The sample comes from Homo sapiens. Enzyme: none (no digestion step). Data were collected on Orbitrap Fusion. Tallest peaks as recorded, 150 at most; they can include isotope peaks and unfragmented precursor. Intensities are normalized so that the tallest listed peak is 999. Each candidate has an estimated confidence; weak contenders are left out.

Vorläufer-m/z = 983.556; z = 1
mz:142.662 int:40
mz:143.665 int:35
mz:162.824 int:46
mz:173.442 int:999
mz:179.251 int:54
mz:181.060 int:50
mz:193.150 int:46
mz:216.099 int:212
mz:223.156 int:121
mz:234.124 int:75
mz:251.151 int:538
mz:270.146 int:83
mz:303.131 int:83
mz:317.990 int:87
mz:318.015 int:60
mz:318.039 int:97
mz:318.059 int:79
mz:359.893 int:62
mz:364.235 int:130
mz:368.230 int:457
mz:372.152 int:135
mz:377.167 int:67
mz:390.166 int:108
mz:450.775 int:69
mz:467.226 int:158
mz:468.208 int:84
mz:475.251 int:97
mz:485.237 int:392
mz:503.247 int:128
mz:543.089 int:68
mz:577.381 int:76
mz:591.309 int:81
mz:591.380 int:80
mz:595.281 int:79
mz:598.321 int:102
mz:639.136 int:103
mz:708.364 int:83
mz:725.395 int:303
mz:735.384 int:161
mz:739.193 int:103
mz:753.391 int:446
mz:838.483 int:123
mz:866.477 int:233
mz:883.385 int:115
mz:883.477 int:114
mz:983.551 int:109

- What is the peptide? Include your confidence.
  SQSSLIHLV - very high, 99%

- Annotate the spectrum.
  216.10 → b2
303.13 → b3
364.24 → internal-LIH
368.23 → y3
372.15 → b4-H2O
390.17 → b4
475.25 → a5
485.24 → b5-H2O
503.25 → b5
598.32 → b6-H2O
725.40 → a7
735.38 → b7-H2O
753.39 → b7
838.48 → a8
866.48 → b8
983.55 → prec